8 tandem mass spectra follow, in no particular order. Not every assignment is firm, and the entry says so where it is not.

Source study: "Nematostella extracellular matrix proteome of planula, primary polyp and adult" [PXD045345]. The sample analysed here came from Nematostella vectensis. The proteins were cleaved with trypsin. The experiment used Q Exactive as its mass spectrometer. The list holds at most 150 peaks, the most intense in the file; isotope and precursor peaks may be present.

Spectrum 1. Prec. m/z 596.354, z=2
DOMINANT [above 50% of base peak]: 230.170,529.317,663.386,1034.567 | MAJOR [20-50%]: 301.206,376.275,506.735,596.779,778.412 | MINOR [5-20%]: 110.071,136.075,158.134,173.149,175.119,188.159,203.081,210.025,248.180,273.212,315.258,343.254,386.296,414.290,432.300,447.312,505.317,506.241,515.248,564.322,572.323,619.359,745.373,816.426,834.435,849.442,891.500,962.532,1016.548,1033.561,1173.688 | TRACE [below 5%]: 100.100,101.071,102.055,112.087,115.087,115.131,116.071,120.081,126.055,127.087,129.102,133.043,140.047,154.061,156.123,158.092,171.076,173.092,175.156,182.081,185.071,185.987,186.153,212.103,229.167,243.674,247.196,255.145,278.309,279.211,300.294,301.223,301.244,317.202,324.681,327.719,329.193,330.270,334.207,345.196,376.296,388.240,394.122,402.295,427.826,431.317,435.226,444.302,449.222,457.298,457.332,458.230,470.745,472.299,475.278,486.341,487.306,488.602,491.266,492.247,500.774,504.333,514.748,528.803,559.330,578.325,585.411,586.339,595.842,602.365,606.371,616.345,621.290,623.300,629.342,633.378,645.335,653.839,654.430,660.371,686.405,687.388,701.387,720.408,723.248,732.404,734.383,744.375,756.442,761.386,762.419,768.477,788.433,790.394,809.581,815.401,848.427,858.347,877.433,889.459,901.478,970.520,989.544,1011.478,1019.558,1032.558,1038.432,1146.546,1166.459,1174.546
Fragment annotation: {"376.275": "y1 +K(tmt)", "505.317": "y2 +E", "663.386": "y4 +SA", "778.412": "y5 +D", "891.500": "y6 +I", "301.206": "b1 +(tmt)-A", "414.290": "b2 +I", "529.317": "b3 +D", "616.345": "b4 +S", "687.388": "b5 +A", "816.426": "b6 +E", "487.306": "y2-H2O", "559.330": "y3-NH3", "761.386": "y5-NH3", "273.212": "a1", "386.296": "a2", "788.433": "a6", "102.055": "E immonium", "230.170": "whole tag"}
Proposed sequence: (tmt)-AIDSAEK(tmt) (0.45)

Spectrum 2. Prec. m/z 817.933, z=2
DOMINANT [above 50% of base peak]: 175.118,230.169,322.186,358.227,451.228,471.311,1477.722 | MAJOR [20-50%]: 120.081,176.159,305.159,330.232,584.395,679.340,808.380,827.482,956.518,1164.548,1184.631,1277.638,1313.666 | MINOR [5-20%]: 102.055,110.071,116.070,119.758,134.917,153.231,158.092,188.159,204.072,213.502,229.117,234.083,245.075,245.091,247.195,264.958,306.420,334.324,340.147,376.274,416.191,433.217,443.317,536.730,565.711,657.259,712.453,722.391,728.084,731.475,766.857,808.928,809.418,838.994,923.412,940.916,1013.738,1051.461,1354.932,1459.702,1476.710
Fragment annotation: none made
Proposed sequence: no peptide assigned

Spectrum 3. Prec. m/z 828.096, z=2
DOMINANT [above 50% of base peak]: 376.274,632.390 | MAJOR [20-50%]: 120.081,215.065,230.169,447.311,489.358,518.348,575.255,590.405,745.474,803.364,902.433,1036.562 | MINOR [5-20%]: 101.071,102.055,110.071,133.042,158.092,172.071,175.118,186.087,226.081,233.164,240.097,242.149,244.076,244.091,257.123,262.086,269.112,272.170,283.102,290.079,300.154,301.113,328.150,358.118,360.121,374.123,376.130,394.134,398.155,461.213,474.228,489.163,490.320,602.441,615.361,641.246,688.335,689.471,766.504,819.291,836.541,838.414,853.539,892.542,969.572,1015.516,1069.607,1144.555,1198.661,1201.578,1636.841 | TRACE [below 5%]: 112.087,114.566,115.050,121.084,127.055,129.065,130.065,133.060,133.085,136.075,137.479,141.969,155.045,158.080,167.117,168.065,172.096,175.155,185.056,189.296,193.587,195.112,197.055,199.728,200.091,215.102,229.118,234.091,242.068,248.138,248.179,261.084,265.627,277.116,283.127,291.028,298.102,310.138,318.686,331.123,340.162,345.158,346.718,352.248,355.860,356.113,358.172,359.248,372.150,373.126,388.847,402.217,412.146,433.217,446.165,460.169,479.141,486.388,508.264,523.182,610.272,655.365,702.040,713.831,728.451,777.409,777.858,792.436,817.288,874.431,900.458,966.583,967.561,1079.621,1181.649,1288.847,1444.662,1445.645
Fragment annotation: none made
Proposed sequence: unknown

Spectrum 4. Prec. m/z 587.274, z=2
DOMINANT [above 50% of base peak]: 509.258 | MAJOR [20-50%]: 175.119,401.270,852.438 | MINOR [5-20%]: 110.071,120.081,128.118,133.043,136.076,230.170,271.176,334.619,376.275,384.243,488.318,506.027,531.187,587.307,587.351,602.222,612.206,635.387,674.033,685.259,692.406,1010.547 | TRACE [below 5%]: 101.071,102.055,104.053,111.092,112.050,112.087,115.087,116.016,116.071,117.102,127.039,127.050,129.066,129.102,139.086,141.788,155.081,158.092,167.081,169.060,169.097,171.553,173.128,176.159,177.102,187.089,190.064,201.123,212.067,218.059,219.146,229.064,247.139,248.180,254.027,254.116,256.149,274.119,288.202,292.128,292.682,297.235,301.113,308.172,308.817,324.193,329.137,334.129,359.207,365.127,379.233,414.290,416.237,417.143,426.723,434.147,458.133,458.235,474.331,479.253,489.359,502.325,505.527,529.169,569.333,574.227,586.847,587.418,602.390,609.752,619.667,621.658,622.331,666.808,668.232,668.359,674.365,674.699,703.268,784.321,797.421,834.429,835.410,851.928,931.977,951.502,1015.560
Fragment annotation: none made
Proposed sequence: unassigned

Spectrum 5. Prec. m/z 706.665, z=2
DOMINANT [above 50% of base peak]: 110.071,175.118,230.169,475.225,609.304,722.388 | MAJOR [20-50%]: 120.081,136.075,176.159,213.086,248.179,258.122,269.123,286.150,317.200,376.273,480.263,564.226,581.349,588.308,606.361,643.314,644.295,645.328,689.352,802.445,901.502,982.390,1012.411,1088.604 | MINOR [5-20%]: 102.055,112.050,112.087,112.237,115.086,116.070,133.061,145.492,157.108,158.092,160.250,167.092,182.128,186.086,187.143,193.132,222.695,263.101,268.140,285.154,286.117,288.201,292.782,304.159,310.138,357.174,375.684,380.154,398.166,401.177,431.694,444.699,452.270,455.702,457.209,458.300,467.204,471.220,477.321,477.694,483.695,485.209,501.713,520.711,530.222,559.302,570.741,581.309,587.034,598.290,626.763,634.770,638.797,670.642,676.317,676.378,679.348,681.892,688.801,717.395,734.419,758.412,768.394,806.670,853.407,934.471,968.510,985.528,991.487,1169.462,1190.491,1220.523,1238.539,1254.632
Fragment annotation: none made
Proposed sequence: unknown

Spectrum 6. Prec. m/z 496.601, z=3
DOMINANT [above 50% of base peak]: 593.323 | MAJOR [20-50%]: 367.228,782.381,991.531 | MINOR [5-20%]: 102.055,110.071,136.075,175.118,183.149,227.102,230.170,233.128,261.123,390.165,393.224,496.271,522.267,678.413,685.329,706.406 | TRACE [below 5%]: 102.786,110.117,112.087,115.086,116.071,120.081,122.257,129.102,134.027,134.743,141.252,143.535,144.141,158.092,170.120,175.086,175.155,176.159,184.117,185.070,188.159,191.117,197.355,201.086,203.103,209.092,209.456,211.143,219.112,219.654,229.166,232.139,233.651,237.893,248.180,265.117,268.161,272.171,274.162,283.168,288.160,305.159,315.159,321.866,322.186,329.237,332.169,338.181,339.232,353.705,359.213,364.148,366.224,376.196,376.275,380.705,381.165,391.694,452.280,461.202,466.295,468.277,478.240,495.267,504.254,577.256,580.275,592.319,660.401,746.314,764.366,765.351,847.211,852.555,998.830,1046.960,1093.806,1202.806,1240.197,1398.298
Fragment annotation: {"175.118": "y1 +R", "322.186": "y2 +F", "393.224": "y3 +A", "522.267": "y4 +E", "685.329": "y5 +Y", "782.381": "y6 +P", "391.694": "y6 2+", "367.228": "b1 +(tmt)-H", "184.117": "b1 2+", "593.323": "b3 +EP", "706.406": "b4 +I", "353.705": "b4 2+", "158.092": "y1-NH3", "305.159": "y2-NH3", "376.196": "y3-NH3", "504.254": "y4-H2O", "764.366": "y6-H2O", "765.351": "y6-NH3", "288.160": "b3-H2O 2+", "339.232": "a1", "468.277": "a2", "678.413": "a4", "183.149": "internal PI-CO", "191.117": "internal AF-CO", "201.086": "internal EA", "209.092": "internal EP-H2O", "211.143": "internal PI", "219.112": "internal AF", "227.102": "internal EP", "233.128": "internal PY-CO", "261.123": "internal PY", "364.148": "internal YEA", "390.165": "internal PYE", "461.202": "internal PYEA", "102.055": "E immonium", "110.071": "H immonium", "112.087": "R-NH3 immonium", "120.081": "F immonium", "136.075": "Y immonium", "230.170": "whole tag"}
Proposed sequence: (tmt)-HEPIPYEAFR (0.95)

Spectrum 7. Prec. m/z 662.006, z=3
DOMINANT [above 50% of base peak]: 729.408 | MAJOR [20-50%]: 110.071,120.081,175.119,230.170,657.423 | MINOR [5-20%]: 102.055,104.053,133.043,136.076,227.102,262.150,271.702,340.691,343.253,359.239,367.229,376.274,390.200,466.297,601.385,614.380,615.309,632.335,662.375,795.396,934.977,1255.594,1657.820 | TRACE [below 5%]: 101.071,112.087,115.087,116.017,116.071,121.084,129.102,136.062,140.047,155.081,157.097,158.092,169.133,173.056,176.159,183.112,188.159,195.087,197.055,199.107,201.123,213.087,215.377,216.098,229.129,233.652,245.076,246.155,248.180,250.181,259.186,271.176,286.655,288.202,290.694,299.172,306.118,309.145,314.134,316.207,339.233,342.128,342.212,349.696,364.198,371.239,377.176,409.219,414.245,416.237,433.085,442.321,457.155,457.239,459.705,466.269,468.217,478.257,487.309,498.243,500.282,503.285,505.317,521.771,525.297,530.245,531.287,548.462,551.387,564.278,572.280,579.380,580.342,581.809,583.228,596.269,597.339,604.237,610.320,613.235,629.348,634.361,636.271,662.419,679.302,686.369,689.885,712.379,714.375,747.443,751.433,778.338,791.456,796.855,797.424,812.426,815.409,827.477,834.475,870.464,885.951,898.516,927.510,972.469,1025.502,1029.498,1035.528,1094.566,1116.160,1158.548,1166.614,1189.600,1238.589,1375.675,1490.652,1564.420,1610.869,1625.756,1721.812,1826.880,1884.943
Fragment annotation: {"175.119": "y1 +R", "246.155": "y2 +A", "359.239": "y3 +L", "531.287": "y5 +GD", "632.335": "y6 +T", "795.396": "y7 +Y", "1029.498": "y9 +SF", "1158.548": "y10 +E", "1255.594": "y11 +P", "343.253": "b1 +(tmt)-I", "250.181": "b2 2+ +R", "614.380": "b3 +D", "729.408": "b4 +D", "478.257": "b6 2+ +PE", "521.771": "b7 2+ +S", "1189.600": "b8 +F", "1625.756": "b12", "158.092": "y1-NH3", "229.129": "y2-NH3", "342.212": "y3-NH3", "457.239": "y4-NH3", "615.309": "y6-NH3", "712.379": "b4-NH3", "1025.502": "b7-NH3", "1721.812": "b13-NH3", "173.056": "internal GD", "199.107": "internal PE-CO", "213.087": "internal DP", "227.102": "internal PE", "314.134": "internal PES", "342.128": "internal DPE", "457.155": "internal DDPE", "102.055": "E immonium", "112.087": "R-NH3 immonium", "120.081": "F immonium", "136.076": "Y immonium", "230.170": "whole tag", "121.084": "F immonium M+1"}
Proposed sequence: (tmt)-IRDDPESFYTGDLAR (0.95)

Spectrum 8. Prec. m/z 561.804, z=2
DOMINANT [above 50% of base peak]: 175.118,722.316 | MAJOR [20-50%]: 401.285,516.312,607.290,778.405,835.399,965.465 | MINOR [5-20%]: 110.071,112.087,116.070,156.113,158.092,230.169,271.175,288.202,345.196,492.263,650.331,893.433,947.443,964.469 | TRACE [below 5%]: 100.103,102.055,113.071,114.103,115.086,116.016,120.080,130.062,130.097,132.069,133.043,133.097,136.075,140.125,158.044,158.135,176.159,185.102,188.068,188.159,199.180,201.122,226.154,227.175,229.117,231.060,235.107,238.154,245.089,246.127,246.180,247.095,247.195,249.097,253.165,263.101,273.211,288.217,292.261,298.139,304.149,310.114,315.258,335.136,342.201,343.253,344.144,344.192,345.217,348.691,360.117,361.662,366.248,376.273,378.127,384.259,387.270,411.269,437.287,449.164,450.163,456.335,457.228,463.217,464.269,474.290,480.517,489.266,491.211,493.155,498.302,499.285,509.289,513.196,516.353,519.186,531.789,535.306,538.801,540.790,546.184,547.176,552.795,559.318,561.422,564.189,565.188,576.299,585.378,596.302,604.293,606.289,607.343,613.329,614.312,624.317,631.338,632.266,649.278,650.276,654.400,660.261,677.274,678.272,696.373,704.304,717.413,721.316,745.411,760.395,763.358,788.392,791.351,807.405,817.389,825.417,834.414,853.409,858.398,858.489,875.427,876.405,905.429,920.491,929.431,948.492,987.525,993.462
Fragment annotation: {"175.118": "y1 +R", "288.202": "y2 +L", "387.270": "y3 +V", "516.312": "y4 +E", "631.338": "y5 +D", "778.405": "y6 +F", "345.196": "b1 +(tmt)-D", "492.263": "b2 +F", "607.290": "b3 +D", "835.399": "b5 +EV", "948.492": "b6 +L", "158.092": "y1-NH3", "271.175": "y2-NH3", "498.302": "y4-H2O", "499.285": "y4-NH3", "613.329": "y5-H2O", "614.312": "y5-NH3", "760.395": "y6-H2O", "817.389": "b5-H2O", "464.269": "a2", "807.405": "a5", "920.491": "a6", "552.795": "parent-H2O 2+", "201.122": "internal EV-CO", "229.117": "internal EV", "235.107": "internal FD-CO", "263.101": "internal FD", "342.201": "internal EVL", "344.144": "internal DEV", "457.228": "internal DEVL", "491.211": "internal FDEV", "102.055": "E immonium", "112.087": "R-NH3 immonium", "120.080": "F immonium", "230.169": "whole tag"}
Proposed sequence: (tmt)-DFDEVLR (0.65)